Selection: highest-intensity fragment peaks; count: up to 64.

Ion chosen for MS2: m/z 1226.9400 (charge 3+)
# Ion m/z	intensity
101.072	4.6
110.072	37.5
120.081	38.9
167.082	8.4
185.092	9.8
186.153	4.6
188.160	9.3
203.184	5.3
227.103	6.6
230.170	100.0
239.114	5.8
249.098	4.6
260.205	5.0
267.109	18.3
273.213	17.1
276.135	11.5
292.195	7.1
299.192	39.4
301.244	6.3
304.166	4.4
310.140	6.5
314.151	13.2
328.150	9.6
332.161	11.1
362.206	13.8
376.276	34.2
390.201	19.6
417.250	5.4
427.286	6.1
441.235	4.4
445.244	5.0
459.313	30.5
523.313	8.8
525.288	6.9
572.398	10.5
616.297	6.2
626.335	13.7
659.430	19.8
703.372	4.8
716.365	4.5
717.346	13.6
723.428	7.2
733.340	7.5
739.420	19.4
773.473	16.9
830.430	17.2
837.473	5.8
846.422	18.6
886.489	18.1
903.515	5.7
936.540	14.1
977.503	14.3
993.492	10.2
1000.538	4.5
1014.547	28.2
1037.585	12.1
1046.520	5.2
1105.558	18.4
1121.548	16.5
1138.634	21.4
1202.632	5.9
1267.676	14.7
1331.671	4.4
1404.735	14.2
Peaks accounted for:
376.276 y1
523.313 y2
723.428 y4
837.473 y5
1000.538 y6
1202.632 y8
1331.671 y9
390.201 b1
616.297 b3
717.346 b4
830.430 b5
977.503 b6
1105.558 b7
459.313 y2-CH4SO
572.398 y3-CH4SO
659.430 y4-CH4SO
773.473 y5-CH4SO
936.540 y6-CH4SO
1037.585 y7-CH4SO
1138.634 y8-CH4SO
1267.676 y9-CH4SO
1404.735 y10-CH4SO
362.206 a1
310.140 internal PET-H2O
314.151 internal PSF-H2O
328.150 internal PET
332.161 internal PSF
441.235 internal PETL
445.244 internal PSFI
716.365 internal PETLFQ
101.072 imm(Q)
110.072 imm(H)
120.081 imm(F)
230.170 cleaved tag
Peptide call: (+229.16)-C(+57.02)PETLFQPSFIGM(+15.99)ESAGIHETTYNSIM(+15.99)K(+229.16)
Chance of being right: 0.90
Modifications: a TMT 6/10/11-plex tag on the N-terminus, carbamidomethylation on C1, oxidation on M13, oxidation on M27 and a TMT 6/10/11-plex tag on K28 | Bond coverage: 13 of 27 | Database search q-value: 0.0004 | Residues whose order the peaks leave open: P2-E3, P8-H19, S25-I26

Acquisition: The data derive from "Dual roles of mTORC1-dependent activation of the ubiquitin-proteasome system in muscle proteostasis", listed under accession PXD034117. This sample is of Mus musculus origin. Conditions of this sample: material: skeletal muscle. Cleaved with trypsin. These spectra were measured on Q Exactive HF.